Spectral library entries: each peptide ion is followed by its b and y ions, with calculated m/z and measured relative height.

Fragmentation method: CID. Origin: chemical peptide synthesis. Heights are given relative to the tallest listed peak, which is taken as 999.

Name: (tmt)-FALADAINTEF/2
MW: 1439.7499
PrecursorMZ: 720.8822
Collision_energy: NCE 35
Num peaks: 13
295.129 59 y2+
396.177 118 y3+
510.219 294 y4+
561.360 118 b3+
623.304 118 y5+
632.397 176 b4+
694.341 235 y6+
747.424 176 b5+
818.461 294 b6+
880.405 59 y8+
931.545 999 b7+
1045.588 294 b8+
1146.636 294 b9+

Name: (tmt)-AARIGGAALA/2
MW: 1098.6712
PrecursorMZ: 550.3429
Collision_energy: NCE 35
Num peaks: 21
203.139 40 y2+
301.207 40 b1+
345.213 50 y4+
349.729 20 b5++
372.244 40 b2+
378.240 80 b6++
400.243 100 y9++
413.758 120 b7++
449.277 709 b8++
459.256 30 y6+
505.819 999 b9++
528.346 120 b3+
572.340 20 y7+
641.430 40 b4+
698.451 10 b5+
728.441 30 y8+
755.473 10 b6+
799.478 90 y9+
826.510 40 b7+
897.547 160 b8+
1010.631 10 b9+

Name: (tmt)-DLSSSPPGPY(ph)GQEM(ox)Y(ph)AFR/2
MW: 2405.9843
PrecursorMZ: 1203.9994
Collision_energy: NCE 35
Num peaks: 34
345.197 100 b1+
393.224 20 y3+
458.281 170 b2+
545.313 240 b3+
632.345 230 b4+
636.254 30 y4+
719.377 999 b5+
747.762 30 y11++
783.290 60 y5+
796.288 30 y12++
816.430 150 b6+
844.814 40 y13++
888.330 40 y14++
912.332 140 y6+
913.483 70 b7+
931.846 30 y15++
970.504 140 b8+
975.362 70 y16++
1031.905 30 y17++
1040.391 20 y7+
1067.557 40 b9+
1097.412 320 y8+
1310.587 60 b10+
1340.442 50 y9+
1367.608 10 b11+
1437.495 110 y10+
1494.516 390 y11+
1495.667 380 b12+
1591.569 290 y12+
1624.709 140 b13+
1688.622 440 y13+
1775.654 40 y14+
1862.686 40 y15+
1949.718 20 y16+

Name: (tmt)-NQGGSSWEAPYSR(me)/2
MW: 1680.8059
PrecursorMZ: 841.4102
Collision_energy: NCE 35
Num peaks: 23
344.213 140 b1+
439.230 10 y3+
472.272 170 b2+
505.241 50 y8++
529.293 80 b3+
536.283 260 y4+
577.267 10 y10++
586.315 90 b4+
607.320 809 y5+
673.347 140 b5+
736.362 120 y6+
760.379 180 b6+
922.442 110 y7+
946.458 180 b7+
1009.474 130 y8+
1075.501 999 b8+
1096.506 80 y9+
1146.538 799 b9+
1153.527 100 y10+
1210.549 300 y11+
1338.607 110 y12+
1406.654 70 b11+
1493.686 90 b12+

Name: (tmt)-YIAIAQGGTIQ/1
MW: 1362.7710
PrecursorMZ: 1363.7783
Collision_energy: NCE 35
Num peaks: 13
393.234 67 b1+
506.318 233 b2+
577.355 533 b3+
674.347 33 y7+
690.439 749 b4+
761.476 599 b5+
858.468 17 y9+
889.534 733 b6+
946.556 300 b7+
971.552 17 y10+
1003.577 333 b8+
1104.625 999 b9+
1217.709 849 b10+

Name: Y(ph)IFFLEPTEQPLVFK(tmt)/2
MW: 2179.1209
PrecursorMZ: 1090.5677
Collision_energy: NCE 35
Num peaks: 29
357.121 50 b2+
376.276 480 y1+
504.189 100 b3+
523.344 160 y2+
545.329 70 y7++
622.413 70 y3+
644.379 120 y9++
651.258 80 b4+
708.900 80 y10++
735.497 100 y4+
764.342 180 b5+
765.442 110 y11++
832.549 440 y5+
838.977 160 y12++
893.384 440 b6+
912.511 230 y13++
960.608 589 y6+
990.437 270 b7+
1190.698 140 y8+
1220.527 150 b9+
1287.751 999 y9+
1348.586 200 b10+
1416.794 460 y10+
1445.639 120 b11+
1529.878 160 y11+
1657.791 60 b13+
1676.946 50 y12+
1804.860 170 b14+
1937.099 80 y14+

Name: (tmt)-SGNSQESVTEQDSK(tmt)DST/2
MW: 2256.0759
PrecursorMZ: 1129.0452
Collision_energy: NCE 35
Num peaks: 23
488.267 20 b3+
575.299 40 b4+
679.382 30 y4+
703.357 40 b5+
766.414 380 y5+
832.400 130 b6+
881.441 70 y6+
885.416 20 y14++
919.432 90 b7+
968.487 80 b14++
1009.500 120 y7+
1018.500 140 b8+
1026.000 999 b15++
1069.516 170 b16++
1138.542 30 y8+
1239.590 190 y9+
1248.591 70 b10+
1338.659 40 y10+
1376.649 50 b11+
1425.691 150 y11+
1491.676 240 b12+
1554.733 40 y12+
1769.824 90 y14+

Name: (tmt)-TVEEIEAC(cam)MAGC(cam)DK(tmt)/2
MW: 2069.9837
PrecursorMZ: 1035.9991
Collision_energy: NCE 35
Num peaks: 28
331.218 120 b1+
376.276 589 y1+
430.286 160 b2+
491.303 90 y2+
559.329 380 b3+
651.333 100 y3+
688.371 809 b4+
708.355 589 y4+
756.838 20 y11++
779.392 470 y5+
801.456 579 b5+
870.894 50 y13++
910.432 380 y6+
930.498 999 b6+
1001.535 659 b7+
1070.463 649 y7+
1141.500 909 y8+
1161.566 370 b8+
1270.543 799 y9+
1292.606 290 b9+
1363.644 480 b10+
1383.627 460 y10+
1420.665 100 b11+
1512.669 360 y11+
1580.696 80 b12+
1641.712 270 y12+
1695.723 749 b13+
1740.780 170 y13+

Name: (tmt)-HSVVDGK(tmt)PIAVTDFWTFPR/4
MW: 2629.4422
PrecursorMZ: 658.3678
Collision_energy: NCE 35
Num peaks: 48
272.172 100 y2+
277.168 20 b3++
326.703 40 b4++
353.687 40 y5++
367.229 10 b1+
384.216 40 b5++
394.573 160 b7+++
412.727 10 b6++
419.240 300 y3+
427.221 60 y6++
454.261 10 b2+
464.619 160 b9+++
488.298 410 b10+++
520.288 470 y4+
521.320 390 b11+++
535.259 70 y8++
553.330 80 b3+
555.003 260 b12+++
584.793 20 y9++
591.356 709 b7++
593.345 999 b13+++
620.311 20 y10++
622.016 20 y14+++
642.368 390 b14+++
693.381 80 y16+++
696.424 160 b9++
704.395 509 b15+++
706.367 410 y5+
725.380 140 y12++
726.403 70 y17+++
731.943 649 b10++
738.077 789 b16+++
767.425 30 b5+
781.477 460 b11++
787.100 60 b17+++
819.451 30 b18+++
832.001 80 b12++
853.436 160 y6+
889.514 450 b13++
932.520 30 y14++
963.048 450 b14++
968.462 130 y7+
990.033 70 y15++
1039.567 40 y16++
1056.088 10 b15++
1069.510 100 y8+
1168.579 30 y9+
1239.616 20 y10+

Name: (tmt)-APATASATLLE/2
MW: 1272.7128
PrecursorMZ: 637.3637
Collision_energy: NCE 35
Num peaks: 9
261.145 375 y2+
301.207 250 b1+
374.229 125 y3+
469.297 125 b3+
475.276 250 y4+
570.345 375 b4+
799.451 250 b7+
900.499 250 b8+
1013.583 999 b9+

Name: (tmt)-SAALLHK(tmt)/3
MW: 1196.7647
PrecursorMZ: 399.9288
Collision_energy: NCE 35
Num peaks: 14
188.642 70 y1++
257.171 999 y2++
313.713 250 y3++
317.202 20 b1+
370.255 40 y4++
376.276 789 y1+
388.239 140 b2+
411.755 140 b6++
441.292 10 y6++
459.276 210 b3+
513.335 659 y2+
572.361 739 b4+
626.419 40 y3+
685.445 629 b5+